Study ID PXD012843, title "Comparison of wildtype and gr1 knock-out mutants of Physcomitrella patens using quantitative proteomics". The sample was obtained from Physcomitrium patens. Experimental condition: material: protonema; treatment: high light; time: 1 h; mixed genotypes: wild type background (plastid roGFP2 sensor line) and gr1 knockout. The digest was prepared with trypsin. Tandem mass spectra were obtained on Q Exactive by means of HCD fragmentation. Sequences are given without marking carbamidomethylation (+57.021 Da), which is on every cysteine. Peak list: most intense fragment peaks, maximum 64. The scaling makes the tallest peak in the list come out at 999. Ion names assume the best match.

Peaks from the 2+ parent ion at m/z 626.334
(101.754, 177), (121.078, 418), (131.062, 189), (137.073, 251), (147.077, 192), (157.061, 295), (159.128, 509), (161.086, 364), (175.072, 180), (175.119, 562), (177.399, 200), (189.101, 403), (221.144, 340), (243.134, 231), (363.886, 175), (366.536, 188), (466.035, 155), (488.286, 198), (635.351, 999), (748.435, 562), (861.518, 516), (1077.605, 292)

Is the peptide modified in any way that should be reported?
No, none.

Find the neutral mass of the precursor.
By the relation M = (m/z − 1.00728) × 2, M is 1250.653 Da.

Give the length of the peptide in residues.
Residue count: 11.

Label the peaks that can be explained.
175.12 (y1 +R); 488.29 (y4 +VVD); 635.35 (y5 +F); 748.44 (y6 +I); 861.52 (y7 +L); 1077.61 (y9 +SE); 175.07 (b2 +SS); 157.06 (b2-H2O); 147.08 (a2); 243.13 (internal EL)

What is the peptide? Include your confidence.
1) SSSELIFVVDR (firm)

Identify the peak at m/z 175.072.
Peak at m/z 175.072, assigned b2: the first 2 residues (SS), charge 1+.

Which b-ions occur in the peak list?
b2.